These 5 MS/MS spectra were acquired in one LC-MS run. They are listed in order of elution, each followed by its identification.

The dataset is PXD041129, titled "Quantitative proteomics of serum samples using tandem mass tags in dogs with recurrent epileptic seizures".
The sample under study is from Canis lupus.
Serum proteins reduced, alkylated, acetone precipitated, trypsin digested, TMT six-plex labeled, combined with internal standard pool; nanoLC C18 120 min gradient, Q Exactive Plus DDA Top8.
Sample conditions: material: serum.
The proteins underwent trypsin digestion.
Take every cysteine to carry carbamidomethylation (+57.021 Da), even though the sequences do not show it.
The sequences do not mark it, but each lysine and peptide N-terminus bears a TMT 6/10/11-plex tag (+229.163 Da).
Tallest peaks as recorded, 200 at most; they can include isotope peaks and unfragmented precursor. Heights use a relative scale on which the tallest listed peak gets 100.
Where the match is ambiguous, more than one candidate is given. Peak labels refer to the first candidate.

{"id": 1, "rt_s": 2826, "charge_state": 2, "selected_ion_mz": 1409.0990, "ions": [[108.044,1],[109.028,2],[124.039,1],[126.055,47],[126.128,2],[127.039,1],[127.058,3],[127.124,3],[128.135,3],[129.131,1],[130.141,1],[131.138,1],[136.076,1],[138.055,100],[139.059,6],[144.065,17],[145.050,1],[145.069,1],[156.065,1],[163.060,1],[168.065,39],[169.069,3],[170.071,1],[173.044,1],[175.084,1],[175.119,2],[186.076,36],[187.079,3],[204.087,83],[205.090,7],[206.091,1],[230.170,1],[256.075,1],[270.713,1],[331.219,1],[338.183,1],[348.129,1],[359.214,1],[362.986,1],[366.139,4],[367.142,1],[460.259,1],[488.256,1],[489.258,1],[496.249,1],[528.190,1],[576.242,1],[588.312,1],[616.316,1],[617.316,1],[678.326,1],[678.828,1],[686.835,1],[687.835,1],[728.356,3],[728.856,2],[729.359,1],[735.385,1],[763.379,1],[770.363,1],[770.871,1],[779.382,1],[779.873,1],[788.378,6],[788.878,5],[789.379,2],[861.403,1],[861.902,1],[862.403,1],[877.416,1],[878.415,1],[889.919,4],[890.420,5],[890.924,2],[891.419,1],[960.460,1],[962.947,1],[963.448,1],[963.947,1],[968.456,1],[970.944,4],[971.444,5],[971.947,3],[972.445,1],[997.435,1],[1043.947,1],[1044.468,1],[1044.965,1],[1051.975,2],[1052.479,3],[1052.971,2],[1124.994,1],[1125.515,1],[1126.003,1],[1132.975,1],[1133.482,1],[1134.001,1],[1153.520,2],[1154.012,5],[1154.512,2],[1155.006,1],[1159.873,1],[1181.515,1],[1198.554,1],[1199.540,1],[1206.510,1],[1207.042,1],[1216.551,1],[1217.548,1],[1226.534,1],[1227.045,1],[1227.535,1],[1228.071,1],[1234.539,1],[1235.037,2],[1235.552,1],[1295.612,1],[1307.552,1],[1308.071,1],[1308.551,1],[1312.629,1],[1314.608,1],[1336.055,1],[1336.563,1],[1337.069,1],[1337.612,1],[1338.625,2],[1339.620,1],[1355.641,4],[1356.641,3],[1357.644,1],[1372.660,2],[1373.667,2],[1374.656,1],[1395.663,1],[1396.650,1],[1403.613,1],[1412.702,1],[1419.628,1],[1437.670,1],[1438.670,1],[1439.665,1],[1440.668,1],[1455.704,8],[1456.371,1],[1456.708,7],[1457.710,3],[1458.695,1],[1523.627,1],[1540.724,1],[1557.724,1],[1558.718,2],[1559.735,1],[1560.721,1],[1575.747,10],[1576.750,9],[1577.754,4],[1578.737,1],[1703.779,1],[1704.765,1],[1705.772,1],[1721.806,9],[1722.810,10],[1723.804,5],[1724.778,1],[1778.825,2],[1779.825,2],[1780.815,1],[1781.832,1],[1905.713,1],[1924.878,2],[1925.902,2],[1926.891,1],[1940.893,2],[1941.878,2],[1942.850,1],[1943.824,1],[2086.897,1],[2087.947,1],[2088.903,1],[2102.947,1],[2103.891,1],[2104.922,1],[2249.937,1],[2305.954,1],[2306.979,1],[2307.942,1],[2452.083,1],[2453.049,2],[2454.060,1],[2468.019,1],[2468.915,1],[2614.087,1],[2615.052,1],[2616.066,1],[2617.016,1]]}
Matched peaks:
138.055	HexNAc fragment oxonium
204.087	HexNAc oxonium
168.065	HexNAc-2H2O oxonium
186.076	HexNAc-H2O oxonium
144.065	HexNAc fragment oxonium
1722.810	Y1+Fuc+i
1575.747	Y1
1576.750	Y1+i
1721.806	Y1+Fuc
205.090	HexNAc oxonium+i
139.059	HexNAc fragment oxonium+i
788.378	Y1²⁺
971.444	Y3²⁺+i
890.420	Y2²⁺+i
788.878	Y1²⁺+i
1723.804	Y1+Fuc+2i
889.919	Y2²⁺
970.944	Y3²⁺
366.139	HexHexNAc oxonium
1577.754	Y1+2i
128.135	tag reporter
187.079	HexNAc-H2O oxonium+i
127.124	tag reporter
971.947	Y3²⁺+2i
1052.479	Y4²⁺+i
169.069	HexNAc-2H2O oxonium+i
1372.660	Y0
890.924	Y2²⁺+2i
1940.893	Y3
789.379	Y1²⁺+2i
1051.975	Y4²⁺
1778.825	Y2
1779.825	Y2+i
1373.667	Y0+i
175.119	y1
126.128	tag reporter
1924.878	Y2+Fuc
129.131	tag reporter
359.214	b1
616.316	b3
145.069	HexNAc fragment oxonium+i
488.256	b2
496.249	y4
2102.947	Y4
130.141	tag reporter
230.170	intact tag
1780.815	Y2+2i
131.138	tag reporter
206.091	HexNAc oxonium+2i
367.142	HexHexNAc oxonium+i
972.445	Y3²⁺+3i
891.419	Y2²⁺+3i
489.258	b2+i
1781.832	Y2+3i
617.316	b3+i
170.071	HexNAc-2H2O oxonium+2i
Possible identities: {"EEQFN(HexNAc4Hex3Fuc1)GTYR": 0.90}
Mods: an N-glycan of composition HexNAc4Hex3Fuc1 on N5
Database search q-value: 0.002

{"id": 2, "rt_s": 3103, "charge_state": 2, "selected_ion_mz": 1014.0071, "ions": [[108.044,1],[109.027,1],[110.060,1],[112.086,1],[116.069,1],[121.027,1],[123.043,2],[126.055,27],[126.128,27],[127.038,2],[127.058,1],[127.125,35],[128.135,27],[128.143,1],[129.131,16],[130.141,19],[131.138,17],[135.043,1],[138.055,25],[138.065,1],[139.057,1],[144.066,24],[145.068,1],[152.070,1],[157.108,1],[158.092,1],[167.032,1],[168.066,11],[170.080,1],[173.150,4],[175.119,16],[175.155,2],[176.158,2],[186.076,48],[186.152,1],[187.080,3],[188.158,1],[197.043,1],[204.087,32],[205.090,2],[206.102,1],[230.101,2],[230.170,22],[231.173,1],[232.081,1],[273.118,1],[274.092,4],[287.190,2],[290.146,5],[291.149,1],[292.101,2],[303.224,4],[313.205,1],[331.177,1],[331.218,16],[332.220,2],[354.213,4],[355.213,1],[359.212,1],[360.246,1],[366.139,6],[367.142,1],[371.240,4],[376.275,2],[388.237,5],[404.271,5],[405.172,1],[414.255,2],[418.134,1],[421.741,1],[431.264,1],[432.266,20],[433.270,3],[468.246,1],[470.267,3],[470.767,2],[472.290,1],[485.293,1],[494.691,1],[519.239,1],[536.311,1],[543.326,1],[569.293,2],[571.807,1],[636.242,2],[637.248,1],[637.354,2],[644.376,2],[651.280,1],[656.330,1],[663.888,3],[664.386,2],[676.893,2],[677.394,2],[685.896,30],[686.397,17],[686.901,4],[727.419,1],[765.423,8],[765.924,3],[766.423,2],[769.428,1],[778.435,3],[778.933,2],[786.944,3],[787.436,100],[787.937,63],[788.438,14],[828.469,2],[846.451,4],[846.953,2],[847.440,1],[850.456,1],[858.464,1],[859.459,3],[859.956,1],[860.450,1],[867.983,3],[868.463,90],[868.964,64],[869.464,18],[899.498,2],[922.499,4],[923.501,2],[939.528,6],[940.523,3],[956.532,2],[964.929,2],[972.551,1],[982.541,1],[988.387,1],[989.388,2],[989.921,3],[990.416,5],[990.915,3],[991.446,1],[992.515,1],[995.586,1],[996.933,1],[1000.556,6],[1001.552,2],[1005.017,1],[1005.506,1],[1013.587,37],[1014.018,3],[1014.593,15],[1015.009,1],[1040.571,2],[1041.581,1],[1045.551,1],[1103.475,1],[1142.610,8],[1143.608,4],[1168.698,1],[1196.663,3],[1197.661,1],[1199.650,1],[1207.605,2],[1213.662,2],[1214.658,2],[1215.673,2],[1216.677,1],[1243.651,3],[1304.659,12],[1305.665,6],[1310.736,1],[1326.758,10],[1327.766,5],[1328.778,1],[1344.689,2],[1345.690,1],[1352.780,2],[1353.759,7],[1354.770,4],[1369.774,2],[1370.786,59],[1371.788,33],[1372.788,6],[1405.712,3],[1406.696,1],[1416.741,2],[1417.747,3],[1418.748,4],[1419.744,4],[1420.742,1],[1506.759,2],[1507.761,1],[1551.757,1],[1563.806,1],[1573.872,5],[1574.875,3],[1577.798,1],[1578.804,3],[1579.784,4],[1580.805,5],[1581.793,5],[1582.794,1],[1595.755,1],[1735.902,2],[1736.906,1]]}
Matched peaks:
787.436	Y1²⁺
787.937	Y1²⁺+i
1370.786	Y0
186.076	HexNAc-H2O oxonium
127.125	tag reporter
1371.788	Y0+i
204.087	HexNAc oxonium
685.896	Y0²⁺
128.135	tag reporter
126.128	tag reporter
138.055	HexNAc fragment oxonium
144.066	HexNAc fragment oxonium
230.170	intact tag
432.266	b2
130.141	tag reporter
131.138	tag reporter
686.397	Y0²⁺+i
331.218	b1
129.131	tag reporter
175.119	y1
788.438	Y1²⁺+2i
168.066	HexNAc-2H2O oxonium
366.139	HexHexNAc oxonium
1000.556	b8
1372.788	Y0+2i
939.528	y9
404.271	a2
1573.872	Y1
922.499	y9-NH3
354.213	y3-NH3
274.092	NeuAc-H2O oxonium
371.240	y3
303.224	a1
686.901	Y0²⁺+2i
1574.875	Y1+i
1196.663	b10
470.267	y9²⁺
187.080	HexNAc-H2O oxonium+i
433.270	b2+i
899.498	b7
205.090	HexNAc oxonium+i
414.255	b2-H2O
569.293	internal PPTTAT
1001.552	b8+i
292.101	NeuAc oxonium
828.469	b6
470.767	y9²⁺+i
1040.571	y10
332.220	b1+i
923.501	y9-NH3+i
644.376	y6
112.086	R-NH3 immonium
1197.661	b10+i
157.108	y1-H2O
139.057	HexNAc fragment oxonium+i
231.173	intact tag+i
982.541	b8-H2O
472.290	y4
1041.581	y10+i
145.068	HexNAc fragment oxonium+i
468.246	internal PPTTA
367.142	HexHexNAc oxonium+i
355.213	y3-NH3+i
972.551	a8
Possible identities: {"TTPPTTATPVR plus O-linked sugar of composition HexNAc1Hex1NeuAc1 (+656.228 Da), site not determined": 0.90}

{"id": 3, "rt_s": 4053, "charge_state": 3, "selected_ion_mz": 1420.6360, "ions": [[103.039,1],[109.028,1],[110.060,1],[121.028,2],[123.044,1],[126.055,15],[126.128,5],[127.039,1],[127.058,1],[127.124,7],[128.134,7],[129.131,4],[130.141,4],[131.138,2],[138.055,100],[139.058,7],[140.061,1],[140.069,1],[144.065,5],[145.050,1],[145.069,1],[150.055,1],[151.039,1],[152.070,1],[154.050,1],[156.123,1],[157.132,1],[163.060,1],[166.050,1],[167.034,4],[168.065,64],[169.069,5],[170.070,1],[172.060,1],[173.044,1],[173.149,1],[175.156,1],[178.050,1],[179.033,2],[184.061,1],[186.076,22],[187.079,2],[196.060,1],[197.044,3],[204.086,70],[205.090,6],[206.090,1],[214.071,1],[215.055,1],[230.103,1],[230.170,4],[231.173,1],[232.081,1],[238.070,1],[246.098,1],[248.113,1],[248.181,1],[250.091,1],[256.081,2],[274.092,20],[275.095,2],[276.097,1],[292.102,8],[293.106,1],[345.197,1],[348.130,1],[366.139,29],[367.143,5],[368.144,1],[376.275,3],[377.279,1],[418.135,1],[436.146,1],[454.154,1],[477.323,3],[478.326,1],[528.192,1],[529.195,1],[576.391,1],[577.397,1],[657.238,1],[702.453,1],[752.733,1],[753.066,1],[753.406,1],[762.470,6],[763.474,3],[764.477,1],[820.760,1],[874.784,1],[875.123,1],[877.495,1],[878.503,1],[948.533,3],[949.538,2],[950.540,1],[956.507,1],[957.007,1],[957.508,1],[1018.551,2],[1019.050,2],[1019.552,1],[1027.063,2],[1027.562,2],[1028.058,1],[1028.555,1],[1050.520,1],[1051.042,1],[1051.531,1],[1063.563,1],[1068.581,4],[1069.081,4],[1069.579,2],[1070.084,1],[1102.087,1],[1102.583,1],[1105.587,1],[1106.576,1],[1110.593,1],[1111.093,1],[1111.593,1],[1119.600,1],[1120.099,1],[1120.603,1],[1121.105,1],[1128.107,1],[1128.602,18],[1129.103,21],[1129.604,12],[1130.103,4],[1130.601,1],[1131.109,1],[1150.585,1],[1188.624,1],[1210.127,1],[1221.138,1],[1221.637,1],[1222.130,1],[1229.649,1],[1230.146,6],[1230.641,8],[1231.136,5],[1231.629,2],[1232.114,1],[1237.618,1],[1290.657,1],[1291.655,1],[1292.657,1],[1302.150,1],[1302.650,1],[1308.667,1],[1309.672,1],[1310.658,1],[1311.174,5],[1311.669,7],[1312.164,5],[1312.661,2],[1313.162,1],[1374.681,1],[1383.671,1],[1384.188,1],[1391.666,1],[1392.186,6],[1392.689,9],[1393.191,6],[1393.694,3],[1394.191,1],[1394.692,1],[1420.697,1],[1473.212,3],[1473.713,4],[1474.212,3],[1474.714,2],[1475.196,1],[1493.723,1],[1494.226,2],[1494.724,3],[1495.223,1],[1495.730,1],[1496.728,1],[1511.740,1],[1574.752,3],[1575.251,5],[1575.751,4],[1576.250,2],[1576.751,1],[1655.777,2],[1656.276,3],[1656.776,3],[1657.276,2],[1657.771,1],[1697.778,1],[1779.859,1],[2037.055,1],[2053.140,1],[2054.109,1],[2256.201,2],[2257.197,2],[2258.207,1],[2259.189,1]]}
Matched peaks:
138.055	HexNAc fragment oxonium
204.086	HexNAc oxonium
168.065	HexNAc-2H2O oxonium
366.139	HexHexNAc oxonium
186.076	HexNAc-H2O oxonium
1129.103	Y1²⁺+i
274.092	NeuAc-H2O oxonium
1128.602	Y1²⁺
1129.604	Y1²⁺+2i
1392.689	Y4²⁺+i
292.102	NeuAc oxonium
1230.641	Y2²⁺+i
127.124	tag reporter
128.134	tag reporter
1311.669	Y3²⁺+i
139.058	HexNAc fragment oxonium+i
1393.191	Y4²⁺+2i
1230.146	Y2²⁺
762.470	y4
205.090	HexNAc oxonium+i
1392.186	Y4²⁺
1311.174	Y3²⁺
169.069	HexNAc-2H2O oxonium+i
144.065	HexNAc fragment oxonium
1231.136	Y2²⁺+2i
1312.164	Y3²⁺+2i
126.128	tag reporter
367.143	HexHexNAc oxonium+i
1473.713	Y5²⁺+i
1130.103	Y1²⁺+3i
129.131	tag reporter
130.141	tag reporter
230.170	intact tag
1393.694	Y4²⁺+3i
477.323	y2
1474.212	Y5²⁺+2i
948.533	y6
1473.212	Y5²⁺
376.275	y1
763.474	y4+i
275.095	NeuAc-H2O oxonium+i
1231.629	Y2²⁺+3i
131.138	tag reporter
1027.063	Y0²⁺
1312.661	Y3²⁺+3i
1027.562	Y0²⁺+i
2257.197	Y1+i
187.079	HexNAc-H2O oxonium+i
2256.201	Y1
1474.714	Y5²⁺+3i
949.538	y6+i
576.391	y3
528.192	Hex2HexNAc oxonium
293.106	NeuAc oxonium+i
2258.207	Y1+2i
1028.058	Y0²⁺+2i
345.197	b1
368.144	HexHexNAc oxonium+2i
478.326	y2+i
140.061	HexNAc fragment oxonium+2i
950.540	y6+2i
1028.555	Y0²⁺+3i
276.097	NeuAc-H2O oxonium+2i
377.279	y1+i
764.477	y4+2i
145.069	HexNAc fragment oxonium+i
170.070	HexNAc-2H2O oxonium+2i
577.397	y3+i
529.195	Hex2HexNAc oxonium+i
231.173	intact tag+i
Possible identities: {"DKN(HexNAc4Hex5NeuAc2)SSDADWVTK with an M+2 precursor": 0.90}
Mods: an N-glycan of composition HexNAc4Hex5NeuAc2 on N3
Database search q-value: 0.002

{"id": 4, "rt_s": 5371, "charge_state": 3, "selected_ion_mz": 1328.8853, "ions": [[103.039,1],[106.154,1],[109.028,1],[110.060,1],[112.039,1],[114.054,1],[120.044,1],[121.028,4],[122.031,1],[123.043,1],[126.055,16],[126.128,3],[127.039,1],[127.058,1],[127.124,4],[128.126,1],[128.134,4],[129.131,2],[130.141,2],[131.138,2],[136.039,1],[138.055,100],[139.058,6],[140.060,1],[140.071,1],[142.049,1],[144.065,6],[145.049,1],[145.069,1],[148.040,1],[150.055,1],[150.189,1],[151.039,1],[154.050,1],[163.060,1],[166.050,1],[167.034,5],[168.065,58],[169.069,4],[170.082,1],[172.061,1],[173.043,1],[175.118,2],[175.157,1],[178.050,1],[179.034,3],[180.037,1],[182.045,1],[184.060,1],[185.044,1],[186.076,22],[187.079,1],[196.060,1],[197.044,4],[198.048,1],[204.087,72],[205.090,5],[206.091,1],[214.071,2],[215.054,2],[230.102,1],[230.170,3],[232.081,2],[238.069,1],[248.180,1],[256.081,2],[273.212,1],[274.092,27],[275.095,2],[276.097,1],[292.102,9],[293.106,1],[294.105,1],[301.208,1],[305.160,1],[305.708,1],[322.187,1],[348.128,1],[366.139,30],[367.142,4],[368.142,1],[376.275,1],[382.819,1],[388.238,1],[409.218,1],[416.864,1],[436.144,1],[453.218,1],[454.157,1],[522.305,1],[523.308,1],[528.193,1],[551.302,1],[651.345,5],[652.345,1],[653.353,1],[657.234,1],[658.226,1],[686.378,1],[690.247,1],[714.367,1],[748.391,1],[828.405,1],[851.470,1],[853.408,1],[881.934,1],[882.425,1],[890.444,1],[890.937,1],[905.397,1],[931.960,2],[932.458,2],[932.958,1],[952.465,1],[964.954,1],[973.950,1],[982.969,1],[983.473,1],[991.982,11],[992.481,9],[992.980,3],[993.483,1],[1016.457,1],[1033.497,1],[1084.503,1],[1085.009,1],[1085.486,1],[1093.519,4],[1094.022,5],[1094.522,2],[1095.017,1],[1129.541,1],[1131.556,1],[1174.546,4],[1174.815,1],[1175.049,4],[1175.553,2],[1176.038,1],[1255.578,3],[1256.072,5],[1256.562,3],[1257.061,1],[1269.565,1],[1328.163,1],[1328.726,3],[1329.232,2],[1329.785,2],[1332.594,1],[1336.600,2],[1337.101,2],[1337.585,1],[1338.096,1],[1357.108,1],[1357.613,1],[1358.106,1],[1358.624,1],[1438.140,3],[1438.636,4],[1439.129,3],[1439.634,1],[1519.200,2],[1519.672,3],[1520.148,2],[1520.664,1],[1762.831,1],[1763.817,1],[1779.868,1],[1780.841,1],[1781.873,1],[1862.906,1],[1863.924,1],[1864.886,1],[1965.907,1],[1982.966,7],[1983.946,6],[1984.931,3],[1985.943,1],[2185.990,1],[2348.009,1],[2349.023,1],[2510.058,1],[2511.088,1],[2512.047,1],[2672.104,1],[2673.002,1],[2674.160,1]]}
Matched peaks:
138.055	HexNAc fragment oxonium
204.087	HexNAc oxonium
168.065	HexNAc-2H2O oxonium
366.139	HexHexNAc oxonium
274.092	NeuAc-H2O oxonium
186.076	HexNAc-H2O oxonium
991.982	Y1²⁺
992.481	Y1²⁺+i
292.102	NeuAc oxonium
1982.966	Y1
139.058	HexNAc fragment oxonium+i
144.065	HexNAc fragment oxonium
205.090	HexNAc oxonium+i
1094.022	Y2²⁺+i
1256.072	Y4²⁺+i
651.345	y5
1093.519	Y2²⁺
169.069	HexNAc-2H2O oxonium+i
1174.546	Y3²⁺
367.142	HexHexNAc oxonium+i
127.124	tag reporter
1175.049	Y3²⁺+i
128.134	tag reporter
1255.578	Y4²⁺
992.980	Y1²⁺+2i
126.128	tag reporter
230.170	intact tag
129.131	tag reporter
275.095	NeuAc-H2O oxonium+i
130.141	tag reporter
1337.101	Y5²⁺+i
1094.522	Y2²⁺+2i
1336.600	Y5²⁺
131.138	tag reporter
175.118	y1
1175.553	Y3²⁺+2i
187.079	HexNAc-H2O oxonium+i
522.305	y4
652.345	y5+i
657.234	HexHexNAcNeuAc oxonium
301.208	b1
1779.868	Y0
890.444	Y0²⁺
853.408	y7
993.483	Y1²⁺+3i
293.106	NeuAc oxonium+i
206.091	HexNAc oxonium+2i
1095.017	Y2²⁺+3i
523.308	y4+i
145.069	HexNAc fragment oxonium+i
368.142	HexHexNAc oxonium+2i
653.353	y5+2i
128.126	tag reporter
140.060	HexNAc fragment oxonium+2i
276.097	NeuAc-H2O oxonium+2i
Possible identities: {"ASYYN(HexNAc4Hex5NeuAc2)VSDEISFR": 0.90}
Mods: an N-glycan of composition HexNAc4Hex5NeuAc2 on N5
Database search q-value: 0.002

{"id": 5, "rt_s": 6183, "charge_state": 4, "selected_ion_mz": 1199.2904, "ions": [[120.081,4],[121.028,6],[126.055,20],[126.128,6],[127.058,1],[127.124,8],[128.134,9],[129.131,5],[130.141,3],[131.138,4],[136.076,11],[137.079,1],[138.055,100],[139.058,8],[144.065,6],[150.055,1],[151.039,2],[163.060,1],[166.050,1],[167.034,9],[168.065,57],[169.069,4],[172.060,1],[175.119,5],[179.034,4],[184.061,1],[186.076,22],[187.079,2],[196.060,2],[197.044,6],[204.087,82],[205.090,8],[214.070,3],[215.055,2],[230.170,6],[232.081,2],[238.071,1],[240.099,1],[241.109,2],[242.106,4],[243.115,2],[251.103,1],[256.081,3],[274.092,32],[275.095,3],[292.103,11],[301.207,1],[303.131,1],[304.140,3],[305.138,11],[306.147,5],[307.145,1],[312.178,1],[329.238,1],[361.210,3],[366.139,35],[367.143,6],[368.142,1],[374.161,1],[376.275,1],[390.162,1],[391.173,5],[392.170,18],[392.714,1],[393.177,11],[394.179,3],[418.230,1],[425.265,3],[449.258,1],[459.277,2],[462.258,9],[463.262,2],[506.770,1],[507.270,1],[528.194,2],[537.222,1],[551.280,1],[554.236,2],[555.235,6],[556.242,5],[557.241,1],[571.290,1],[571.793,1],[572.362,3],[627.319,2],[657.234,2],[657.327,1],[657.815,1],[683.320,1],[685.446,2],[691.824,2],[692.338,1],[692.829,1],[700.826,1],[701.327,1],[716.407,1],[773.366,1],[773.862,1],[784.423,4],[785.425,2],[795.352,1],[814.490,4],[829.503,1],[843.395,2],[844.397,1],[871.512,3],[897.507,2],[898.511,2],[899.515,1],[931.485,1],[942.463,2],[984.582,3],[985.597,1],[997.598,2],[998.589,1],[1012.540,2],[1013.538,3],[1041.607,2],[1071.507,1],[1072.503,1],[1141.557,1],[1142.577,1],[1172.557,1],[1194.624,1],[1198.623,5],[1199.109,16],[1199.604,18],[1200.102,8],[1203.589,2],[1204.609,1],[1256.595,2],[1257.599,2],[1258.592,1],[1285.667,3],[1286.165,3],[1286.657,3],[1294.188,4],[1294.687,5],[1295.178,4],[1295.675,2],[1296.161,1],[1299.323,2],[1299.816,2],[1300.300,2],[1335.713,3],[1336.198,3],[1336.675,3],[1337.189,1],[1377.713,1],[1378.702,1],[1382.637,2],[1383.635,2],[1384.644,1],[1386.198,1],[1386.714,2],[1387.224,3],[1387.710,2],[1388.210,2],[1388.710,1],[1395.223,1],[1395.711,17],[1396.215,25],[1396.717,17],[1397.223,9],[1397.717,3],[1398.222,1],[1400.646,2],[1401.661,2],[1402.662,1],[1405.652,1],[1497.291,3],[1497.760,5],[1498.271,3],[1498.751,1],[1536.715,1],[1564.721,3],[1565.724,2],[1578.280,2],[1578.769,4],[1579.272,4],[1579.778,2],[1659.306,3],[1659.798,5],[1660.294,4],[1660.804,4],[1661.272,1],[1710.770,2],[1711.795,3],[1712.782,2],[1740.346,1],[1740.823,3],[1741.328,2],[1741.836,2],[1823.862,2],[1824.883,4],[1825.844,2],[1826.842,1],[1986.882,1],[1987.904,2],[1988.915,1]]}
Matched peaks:
138.055	HexNAc fragment oxonium
204.087	HexNAc oxonium
168.065	HexNAc-2H2O oxonium
366.139	HexHexNAc oxonium
274.092	NeuAc-H2O oxonium
1396.215	Y1²⁺+i
186.076	HexNAc-H2O oxonium
1395.711	Y1²⁺
1396.717	Y1²⁺+2i
292.103	NeuAc oxonium
1397.223	Y1²⁺+3i
128.134	tag reporter
139.058	HexNAc fragment oxonium+i
127.124	tag reporter
205.090	HexNAc oxonium+i
144.065	HexNAc fragment oxonium
126.128	tag reporter
367.143	HexHexNAc oxonium+i
230.170	intact tag
175.119	y1
1294.687	Y0²⁺+i
1659.798	Y4²⁺+i
129.131	tag reporter
169.069	HexNAc-2H2O oxonium+i
1294.188	Y0²⁺
120.081	F immonium
1578.769	Y3²⁺+i
131.138	tag reporter
1660.294	Y4²⁺+2i
1579.272	Y3²⁺+2i
1295.178	Y0²⁺+2i
814.490	b5
1660.804	Y4²⁺+3i
130.141	tag reporter
425.265	y3
1659.306	Y4²⁺
275.095	NeuAc-H2O oxonium+i
572.362	b3
871.512	b6
984.582	b7
843.395	y7
1382.637	y12-NH3
1383.635	y12-NH3+i
627.319	y5
685.446	b4
942.463	y8
459.277	b2
1295.675	Y0²⁺+3i
1578.280	Y3²⁺
187.079	HexNAc-H2O oxonium+i
657.234	HexHexNAcNeuAc oxonium
528.194	Hex2HexNAc oxonium
691.824	y12-NH3²⁺
1041.607	b8
1579.778	Y3²⁺+3i
844.397	y7+i
1740.346	Y5²⁺
1384.644	y12-NH3+2i
Possible identities: {"TQILEGLGFN(HexNAc4Hex5NeuAc2)LTEVSESDIHR with an M+2 precursor": 0.90}
Mods: an N-glycan of composition HexNAc4Hex5NeuAc2 on N10
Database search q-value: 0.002